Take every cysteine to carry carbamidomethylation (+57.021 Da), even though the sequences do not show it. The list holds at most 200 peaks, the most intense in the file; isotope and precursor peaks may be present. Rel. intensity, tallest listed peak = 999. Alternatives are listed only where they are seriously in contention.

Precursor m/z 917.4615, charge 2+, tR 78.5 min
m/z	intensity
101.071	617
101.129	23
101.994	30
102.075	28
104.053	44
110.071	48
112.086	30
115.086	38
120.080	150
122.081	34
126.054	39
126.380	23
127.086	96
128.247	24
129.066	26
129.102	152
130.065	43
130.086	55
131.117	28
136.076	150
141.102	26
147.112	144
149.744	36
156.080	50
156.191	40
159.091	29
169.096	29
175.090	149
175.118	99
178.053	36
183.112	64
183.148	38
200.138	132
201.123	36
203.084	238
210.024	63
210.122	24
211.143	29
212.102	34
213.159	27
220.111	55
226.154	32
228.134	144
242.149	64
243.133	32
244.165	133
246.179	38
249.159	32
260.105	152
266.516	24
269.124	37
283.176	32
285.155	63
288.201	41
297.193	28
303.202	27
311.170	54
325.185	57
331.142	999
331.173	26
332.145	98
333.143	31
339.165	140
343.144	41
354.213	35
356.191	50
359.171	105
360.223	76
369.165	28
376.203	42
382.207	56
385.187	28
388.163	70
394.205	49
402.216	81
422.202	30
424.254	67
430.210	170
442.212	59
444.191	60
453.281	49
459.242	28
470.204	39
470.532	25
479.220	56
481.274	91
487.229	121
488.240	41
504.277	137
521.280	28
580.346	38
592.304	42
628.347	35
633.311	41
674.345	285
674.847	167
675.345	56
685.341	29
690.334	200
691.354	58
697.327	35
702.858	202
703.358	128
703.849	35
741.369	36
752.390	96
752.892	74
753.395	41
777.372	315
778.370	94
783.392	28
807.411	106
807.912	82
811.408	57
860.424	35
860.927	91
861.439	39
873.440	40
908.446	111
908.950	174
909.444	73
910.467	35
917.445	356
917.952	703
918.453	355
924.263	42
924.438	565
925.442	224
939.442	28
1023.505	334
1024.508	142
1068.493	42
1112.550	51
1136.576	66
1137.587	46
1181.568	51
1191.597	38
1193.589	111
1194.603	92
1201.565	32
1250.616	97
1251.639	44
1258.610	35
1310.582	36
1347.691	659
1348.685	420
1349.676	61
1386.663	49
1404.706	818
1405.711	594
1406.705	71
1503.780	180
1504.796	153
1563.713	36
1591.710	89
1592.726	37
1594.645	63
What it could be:
1) AMQVGPGGLVFSGEGSGGVK (99%)
Calculated monoisotopic mass: 1832.9091 Da | Error: -0.3 ppm | Cleavages seen: 16 of 19 | Observed mass: 1832.908 Da
Explained peaks:
m/z 331.142: b3
m/z 1404.706: y16
m/z 1347.691: y15
m/z 101.071: immonium Q
m/z 1405.711: y16 iso1
m/z 924.438: y10
m/z 1348.685: y15 iso1
m/z 1023.505: y11
m/z 777.372: y9
m/z 674.345: y15++
m/z 203.084: b2
m/z 925.442: y10 iso1
m/z 702.858: y16++
m/z 690.334: y8
m/z 1503.780: y17
m/z 908.950: parent-NH3++
m/z 430.210: b4
m/z 674.847: y15++ iso1
m/z 260.105: int MQ
m/z 129.102: y1-H2O
m/z 120.080: immonium F
m/z 175.090: a2
m/z 147.112: y1
m/z 228.134: int QV
m/z 1024.508: y11 iso1
m/z 504.277: y6
m/z 200.138: int QV-CO
m/z 703.358: y16++ iso1
m/z 487.229: b5
m/z 908.446: parent-H2O++
m/z 807.411: y18-H2O++
m/z 359.171: int MQV
m/z 332.145: b3 iso1
m/z 1250.616: y14
m/z 752.390: y17++
m/z 778.370: y9 iso1
m/z 807.912: y18-H2O++ iso1
m/z 402.216: a4
m/z 360.223: y4
m/z 752.892: y17++ iso1
m/z 1406.705: y16 iso2
m/z 424.254: int PGGLV
m/z 1136.576: y12
m/z 285.155: int QVG
m/z 325.185: int PGGL
m/z 811.408: b9
m/z 382.207: int QVGP
m/z 675.345: y15++ iso2
m/z 130.086: y1-NH3
m/z 311.170: int VGPG
m/z 1137.587: y12 iso1
m/z 104.053: immonium M
m/z 633.311: y7
m/z 753.395: y17++ iso2
m/z 470.204: b5-NH3
m/z 246.179: y2
m/z 269.124: int GPGG
m/z 910.467: b10
m/z 212.102: int GPG
m/z 102.075: immonium Q iso1
m/z 303.202: y3
m/z 213.159: int LV

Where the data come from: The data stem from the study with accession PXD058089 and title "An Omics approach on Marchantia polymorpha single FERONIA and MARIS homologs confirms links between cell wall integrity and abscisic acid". The material is from Marchantia polymorpha. Proteolytic enzyme: trypsin. Acquisition: HCD on Q Exactive Plus.